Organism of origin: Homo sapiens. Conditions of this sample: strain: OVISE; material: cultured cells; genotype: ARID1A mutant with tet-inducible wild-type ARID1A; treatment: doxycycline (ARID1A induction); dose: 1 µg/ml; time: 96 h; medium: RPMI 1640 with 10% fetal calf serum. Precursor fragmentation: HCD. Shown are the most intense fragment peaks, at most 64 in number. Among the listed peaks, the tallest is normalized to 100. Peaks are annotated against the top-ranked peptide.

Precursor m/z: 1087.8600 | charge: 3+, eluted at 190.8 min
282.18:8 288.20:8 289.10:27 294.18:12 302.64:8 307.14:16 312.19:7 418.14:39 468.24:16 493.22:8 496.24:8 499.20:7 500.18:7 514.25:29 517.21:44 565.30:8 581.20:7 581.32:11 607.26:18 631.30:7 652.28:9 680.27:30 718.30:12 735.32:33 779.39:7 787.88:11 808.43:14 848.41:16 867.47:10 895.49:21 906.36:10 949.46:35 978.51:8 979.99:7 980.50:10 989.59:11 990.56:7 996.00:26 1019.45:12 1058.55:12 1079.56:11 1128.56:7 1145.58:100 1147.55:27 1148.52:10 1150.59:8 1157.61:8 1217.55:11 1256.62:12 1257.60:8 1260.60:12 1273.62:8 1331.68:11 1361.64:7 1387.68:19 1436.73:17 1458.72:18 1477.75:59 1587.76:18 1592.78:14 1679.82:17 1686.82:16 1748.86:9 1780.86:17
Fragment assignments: 307.14: y(2)+ +C(cam)K | 493.22: y(3)+ +W | 607.26: y(4)+ +N | 735.32: y(5)+ +Q | 848.41: y(6)+ +I | 949.46: y(7)+ +T | 1145.58: y(9)+ +PV | 1273.62: y(10)+ +Q | 1387.68: y(11)+ +N | 1458.72: y(12)+ +A | 1587.76: y(13)+ +E | 1686.82: y(14)+ +V | 289.10: b(2)+ +C(cam)Q | 418.14: b(3)+ +E | 517.21: b(4)+ +V | 680.27: b(5)+ +Y | 906.36: b(7)+ +PE | 1019.45: b(8)+ +L | 1260.60: b(10)+ +QI | 1361.64: b(11)+ +T | 718.30: y(5)-NH3+ | 1128.56: y(9)-NH3+ | 1256.62: y(10)-NH3+ | 1477.75: y(25)-H2O++ | 499.20: b(4)-H2O+ | 500.18: b(4)-NH3+ | 652.28: a(5)+ | 468.24: internal PELQ
Proposed sequence: C(cam)QEVYPELQITNVVEANQPVTIQNWC(cam)K with an M+1 precursor
Posterior probability: 80%
Other possibilities: C(cam)QEVYPELQITN(deam)VVEANQPVTIQNWC(cam)K 5%